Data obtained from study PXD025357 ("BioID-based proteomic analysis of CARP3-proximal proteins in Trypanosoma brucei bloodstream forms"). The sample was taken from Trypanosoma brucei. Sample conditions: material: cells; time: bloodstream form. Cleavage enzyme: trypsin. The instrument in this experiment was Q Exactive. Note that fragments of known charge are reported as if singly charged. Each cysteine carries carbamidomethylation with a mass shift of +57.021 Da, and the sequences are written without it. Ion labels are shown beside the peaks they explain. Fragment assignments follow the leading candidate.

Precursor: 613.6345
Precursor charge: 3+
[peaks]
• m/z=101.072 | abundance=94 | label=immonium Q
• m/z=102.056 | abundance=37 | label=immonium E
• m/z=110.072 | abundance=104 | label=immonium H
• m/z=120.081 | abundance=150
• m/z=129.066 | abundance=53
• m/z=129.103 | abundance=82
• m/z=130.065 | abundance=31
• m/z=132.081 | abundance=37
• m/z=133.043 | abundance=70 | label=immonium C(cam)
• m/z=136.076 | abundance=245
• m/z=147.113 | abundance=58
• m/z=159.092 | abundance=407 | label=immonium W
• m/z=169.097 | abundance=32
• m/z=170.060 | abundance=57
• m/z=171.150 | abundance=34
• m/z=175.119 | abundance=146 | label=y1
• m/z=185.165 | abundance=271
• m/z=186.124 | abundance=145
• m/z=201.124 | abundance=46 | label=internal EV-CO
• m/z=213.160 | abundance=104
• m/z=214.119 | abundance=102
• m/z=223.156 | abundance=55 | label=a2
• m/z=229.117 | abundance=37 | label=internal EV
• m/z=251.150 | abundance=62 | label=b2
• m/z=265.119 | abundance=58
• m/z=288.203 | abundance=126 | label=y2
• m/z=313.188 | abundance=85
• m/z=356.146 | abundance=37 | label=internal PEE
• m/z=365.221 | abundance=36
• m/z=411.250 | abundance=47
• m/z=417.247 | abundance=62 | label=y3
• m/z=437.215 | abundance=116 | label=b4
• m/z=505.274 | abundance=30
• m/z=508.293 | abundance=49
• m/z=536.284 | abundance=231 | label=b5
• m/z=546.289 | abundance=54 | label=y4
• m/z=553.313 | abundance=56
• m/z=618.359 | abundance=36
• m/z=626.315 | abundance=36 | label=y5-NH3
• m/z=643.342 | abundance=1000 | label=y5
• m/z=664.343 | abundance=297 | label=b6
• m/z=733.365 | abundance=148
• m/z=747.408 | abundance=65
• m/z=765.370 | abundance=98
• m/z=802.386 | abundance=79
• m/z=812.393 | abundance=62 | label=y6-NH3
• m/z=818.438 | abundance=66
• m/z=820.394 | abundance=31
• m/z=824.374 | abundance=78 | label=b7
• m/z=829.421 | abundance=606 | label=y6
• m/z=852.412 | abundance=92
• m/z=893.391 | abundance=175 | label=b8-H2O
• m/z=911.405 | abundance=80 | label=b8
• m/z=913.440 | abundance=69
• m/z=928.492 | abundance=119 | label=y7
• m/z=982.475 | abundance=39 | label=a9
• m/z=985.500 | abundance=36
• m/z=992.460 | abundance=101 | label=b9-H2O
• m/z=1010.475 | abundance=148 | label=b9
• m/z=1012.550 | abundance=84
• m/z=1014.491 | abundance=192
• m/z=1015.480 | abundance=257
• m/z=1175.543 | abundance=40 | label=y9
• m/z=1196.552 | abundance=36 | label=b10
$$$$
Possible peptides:
* HIGEVQCSVWPEEIR 99%
Mods: only the fixed ones | Calculated monoisotopic mass: 1837.8781 Da | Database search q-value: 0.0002 | Measured neutral mass: 1837.882 Da